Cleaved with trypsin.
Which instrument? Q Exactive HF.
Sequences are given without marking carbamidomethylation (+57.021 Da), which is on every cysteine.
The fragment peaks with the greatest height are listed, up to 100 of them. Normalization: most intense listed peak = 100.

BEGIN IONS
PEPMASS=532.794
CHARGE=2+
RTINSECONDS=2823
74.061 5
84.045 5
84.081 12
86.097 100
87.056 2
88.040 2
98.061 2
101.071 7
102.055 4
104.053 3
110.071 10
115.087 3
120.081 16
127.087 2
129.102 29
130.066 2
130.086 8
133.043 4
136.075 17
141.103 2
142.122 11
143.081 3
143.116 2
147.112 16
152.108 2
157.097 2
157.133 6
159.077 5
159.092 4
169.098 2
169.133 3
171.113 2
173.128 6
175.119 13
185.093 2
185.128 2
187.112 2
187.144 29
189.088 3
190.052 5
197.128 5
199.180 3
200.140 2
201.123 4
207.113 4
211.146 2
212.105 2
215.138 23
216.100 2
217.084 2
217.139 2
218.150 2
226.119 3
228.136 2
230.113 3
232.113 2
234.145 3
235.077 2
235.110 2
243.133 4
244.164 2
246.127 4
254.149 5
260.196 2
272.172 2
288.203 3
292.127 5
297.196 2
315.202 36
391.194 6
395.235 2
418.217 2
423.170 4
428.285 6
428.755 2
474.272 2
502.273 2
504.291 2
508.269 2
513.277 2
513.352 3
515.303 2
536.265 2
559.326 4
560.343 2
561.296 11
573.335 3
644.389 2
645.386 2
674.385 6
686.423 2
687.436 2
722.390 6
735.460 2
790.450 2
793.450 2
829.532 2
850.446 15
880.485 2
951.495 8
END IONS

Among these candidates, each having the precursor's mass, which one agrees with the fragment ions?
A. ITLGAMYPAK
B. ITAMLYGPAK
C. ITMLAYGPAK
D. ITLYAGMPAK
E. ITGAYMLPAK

Chosen: E (ITGAYMLPAK).

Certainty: 99%
Annotation:
| m/z | ion |
|---|---|
| 147.11 | y1 |
| 218.15 | y2 |
| 315.20 | y3 |
| 428.29 | y4 |
| 559.33 | y5 |
| 722.39 | y6 |
| 850.45 | y8 |
| 951.50 | y9 |
| 215.14 | b2 |
| 129.10 | y1-H2O |
| 130.09 | y1-NH3 |
| 200.14 | y2-H2O |
| 201.12 | y2-NH3 |
| 197.13 | b2-H2O |
| 254.15 | b3-H2O |
| 187.14 | a2 |
| 244.16 | a3 |
| 141.10 | PA-CO internal |
| 159.08 | TG internal |
| 169.10 | PA internal |
| 230.11 | TGA internal |
| 292.13 | GAY internal |
| 423.17 | GAYM internal |
| 74.06 | immonium T |
| 84.08 | immonium K-NH3 |
| 86.10 | immonium L/I |
| 104.05 | immonium M |
| 136.08 | immonium Y |